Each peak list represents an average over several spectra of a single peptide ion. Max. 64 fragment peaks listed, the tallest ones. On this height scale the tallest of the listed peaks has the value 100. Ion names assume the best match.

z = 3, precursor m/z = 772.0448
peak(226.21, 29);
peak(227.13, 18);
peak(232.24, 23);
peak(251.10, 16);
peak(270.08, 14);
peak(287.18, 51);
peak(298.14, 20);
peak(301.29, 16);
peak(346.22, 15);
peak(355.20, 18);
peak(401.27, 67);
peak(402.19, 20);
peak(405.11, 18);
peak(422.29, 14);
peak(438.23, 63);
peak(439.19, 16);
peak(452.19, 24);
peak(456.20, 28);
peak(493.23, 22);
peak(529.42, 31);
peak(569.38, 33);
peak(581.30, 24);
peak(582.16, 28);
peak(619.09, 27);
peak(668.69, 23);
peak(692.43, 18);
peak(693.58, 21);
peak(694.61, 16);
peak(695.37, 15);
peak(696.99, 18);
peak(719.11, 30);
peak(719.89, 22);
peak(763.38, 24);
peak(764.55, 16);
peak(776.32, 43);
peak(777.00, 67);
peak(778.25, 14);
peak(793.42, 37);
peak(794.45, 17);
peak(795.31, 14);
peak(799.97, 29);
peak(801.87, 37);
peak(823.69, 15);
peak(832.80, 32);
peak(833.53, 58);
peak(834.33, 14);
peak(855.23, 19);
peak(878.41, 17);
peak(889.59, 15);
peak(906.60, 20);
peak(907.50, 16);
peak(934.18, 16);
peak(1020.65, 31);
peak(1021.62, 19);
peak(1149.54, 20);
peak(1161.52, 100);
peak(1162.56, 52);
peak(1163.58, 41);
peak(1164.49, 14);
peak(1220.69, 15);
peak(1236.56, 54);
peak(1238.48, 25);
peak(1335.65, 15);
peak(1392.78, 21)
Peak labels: y3 +PER (401.27), y4 +K (529.42), y5 +Y (692.43), y6 +T (793.42), y7 +L (906.60), y8 +N (1020.65), y9 +E (1149.54), y10 +S (1236.56), y10²⁺ (619.09), y11 +V (1335.65), y11²⁺ (668.69), y12²⁺ +T (719.11), y13²⁺ +N[Deamidated] (776.32), y14²⁺ +L (832.80), b3 +GND (287.18), b7 (763.38), b8 +N[Deamidated] (878.41), b3-NH3 (270.08), y15²⁺ or y7-NH3 (889.59), y3 isotope (402.19), y6 isotope (794.45), y8 isotope (1021.62)
Rank 1: GNDYSILN[Deamidated]TVSENLTYKPER, probable, 95%
Modifications: deamidation on N8
Formula: C100H156N26O37
Calculated monoisotopic mass: 2313.1125 Da
Backbone bonds with an ion: 13 of 19
Species: Escherichia coli

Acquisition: The sample under study is from Escherichia coli. Which fragmentation method? HCD. Expect fragment mass errors of up to 0.5 m/z.